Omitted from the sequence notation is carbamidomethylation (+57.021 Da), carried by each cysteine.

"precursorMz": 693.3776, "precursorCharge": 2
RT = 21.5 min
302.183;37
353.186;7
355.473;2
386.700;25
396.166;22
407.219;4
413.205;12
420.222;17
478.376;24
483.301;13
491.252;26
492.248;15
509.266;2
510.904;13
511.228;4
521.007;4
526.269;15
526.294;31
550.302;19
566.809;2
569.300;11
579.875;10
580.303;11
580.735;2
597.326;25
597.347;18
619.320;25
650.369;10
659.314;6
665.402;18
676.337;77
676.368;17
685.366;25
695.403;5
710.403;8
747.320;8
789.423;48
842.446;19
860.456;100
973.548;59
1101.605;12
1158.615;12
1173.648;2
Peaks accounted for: 386.700 (y8-17(2+)) | 420.222 (y4) | 491.252 (y5) | 509.266 (b5-17) | 526.294 (b5) | 580.303 (b6-17) | 597.326 (b6) | 619.320 (y6) | 659.314 (y7-17) | 676.337 (y7) | 789.423 (y8) | 842.446 (y9-18) | 860.456 (y9) | 973.548 (y10) | 1101.605 (y11) | 1158.615 (y12)
Best match: NLGQLAIGQASASR, very high
Modifications: none | Molecular formula: C57H100N20O20 | Calculated mass: 1384.7423 Da | Intensity explained: 60% | Cleavages seen: 9 of 13

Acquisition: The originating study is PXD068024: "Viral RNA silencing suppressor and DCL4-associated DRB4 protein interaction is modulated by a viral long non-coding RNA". Species of origin: Nicotiana benthamiana. Sample details: material: leaf; treatment: TurboID-EYFP-p14 (bait); extract: streptavidin enrichment of biotinylated proteins; dose: 200 µM biotin; time: 40 h post-infiltration plus 6 h biotin; method: timsTOF Pro 2, DDA. Enzyme: trypsin.